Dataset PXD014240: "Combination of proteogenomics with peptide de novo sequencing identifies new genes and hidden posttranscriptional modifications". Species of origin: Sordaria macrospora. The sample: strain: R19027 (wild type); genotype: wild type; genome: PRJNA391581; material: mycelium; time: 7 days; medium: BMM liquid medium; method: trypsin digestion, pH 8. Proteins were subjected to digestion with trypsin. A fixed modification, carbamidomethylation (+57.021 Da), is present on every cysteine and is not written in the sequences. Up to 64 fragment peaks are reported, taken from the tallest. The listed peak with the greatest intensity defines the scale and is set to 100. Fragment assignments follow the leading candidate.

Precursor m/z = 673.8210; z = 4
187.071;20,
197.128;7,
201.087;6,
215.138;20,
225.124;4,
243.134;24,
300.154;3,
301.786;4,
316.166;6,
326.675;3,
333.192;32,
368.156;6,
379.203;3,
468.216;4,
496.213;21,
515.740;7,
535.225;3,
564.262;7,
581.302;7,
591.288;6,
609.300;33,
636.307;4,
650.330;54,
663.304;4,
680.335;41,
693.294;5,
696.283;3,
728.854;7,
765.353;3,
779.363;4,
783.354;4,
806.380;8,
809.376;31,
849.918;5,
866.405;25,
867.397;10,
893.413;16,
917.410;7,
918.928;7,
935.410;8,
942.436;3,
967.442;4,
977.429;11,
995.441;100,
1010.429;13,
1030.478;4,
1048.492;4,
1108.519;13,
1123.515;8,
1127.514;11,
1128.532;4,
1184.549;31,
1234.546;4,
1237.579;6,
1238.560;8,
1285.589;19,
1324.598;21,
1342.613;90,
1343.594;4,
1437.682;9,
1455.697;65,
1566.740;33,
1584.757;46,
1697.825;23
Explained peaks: y_2 at 333.19, y_5 at 650.33, y_6 at 779.36, y_7 at 893.41, y_8 at 1030.48, y_8++ at 515.74, y_9 at 1127.51, y_9++ at 564.26, y_10 at 1184.55, y_11 at 1285.59, y_12 at 1342.61, y_13 at 1455.70, y_14 at 1584.76, y_15 at 1697.83, y_17++ at 942.44, b_3 at 368.16, b_5 at 496.21, b_6 at 609.30, b_7 at 680.34, b_8 at 809.38, b_9 at 866.41, b_10 at 995.44, b_11 at 1108.52, b_12 at 1237.58, y_2-NH3 at 316.17, y_12-H2O at 1324.60, y_12-NH3++ at 663.30, y_13-H2O at 1437.68, y_14-H2O at 1566.74, b_6-H2O at 591.29, b_10-H2O at 977.43, a_5 at 468.22, a_6 at 581.30, a_10 at 967.44, internal-EG at 187.07, internal-AE at 201.09, internal-EL-CO at 215.14, internal-EL-H2O at 225.12, internal-EL at 243.13, internal-GEL at 300.15
Best match: TEHGALAEGELELGTGPHNEPGYWK (confident, 99%)
PTMs: none
Chemical formula: C119H174N32O40
Precursor mass error: -0.6 ppm
Cleavages seen: 18 of 24
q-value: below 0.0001
Protein match: Dihydroxyacetone kinase (SMACR_07350, A0A8S8ZQ04)
Precursor neutral mass: 2691.255 Da